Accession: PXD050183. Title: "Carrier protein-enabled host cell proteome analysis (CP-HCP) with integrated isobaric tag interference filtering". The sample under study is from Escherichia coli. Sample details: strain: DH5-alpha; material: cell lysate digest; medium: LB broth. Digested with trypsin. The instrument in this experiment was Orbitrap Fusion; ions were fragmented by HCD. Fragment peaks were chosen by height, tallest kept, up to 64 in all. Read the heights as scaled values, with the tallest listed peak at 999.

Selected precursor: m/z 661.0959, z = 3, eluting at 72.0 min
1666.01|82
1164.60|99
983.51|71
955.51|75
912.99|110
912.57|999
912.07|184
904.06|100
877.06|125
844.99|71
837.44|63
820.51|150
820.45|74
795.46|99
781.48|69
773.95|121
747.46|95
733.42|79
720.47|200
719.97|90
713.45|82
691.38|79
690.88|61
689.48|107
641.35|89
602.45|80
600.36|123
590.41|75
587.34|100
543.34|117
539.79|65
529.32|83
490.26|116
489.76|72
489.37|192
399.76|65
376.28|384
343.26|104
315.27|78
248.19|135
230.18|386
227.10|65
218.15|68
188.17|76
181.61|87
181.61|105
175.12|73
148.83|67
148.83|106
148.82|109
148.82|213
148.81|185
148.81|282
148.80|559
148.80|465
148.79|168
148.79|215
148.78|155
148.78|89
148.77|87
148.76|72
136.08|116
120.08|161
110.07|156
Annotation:
* 376.28 = y1
* 489.37 = y2
* 602.45 = y3
* 719.97 = y11++
* 343.26 = b1
* 543.34 = b3
* 399.76 = b5++
* 781.48 = b5-NH3
* 315.27 = a1
Top candidate: (tmt)-IAEVRPQVSGIILK(tmt) (90%)
Mods: a TMT 6/10/11-plex tag on the N-terminus and a TMT 6/10/11-plex tag on K14
Cleavages seen: 6 of 13
Protein match: Multidrug efflux pump subunit AcrA (acrA, P0AE07)
Organism: Escherichia coli
Precursor neutral mass: 1980.266 Da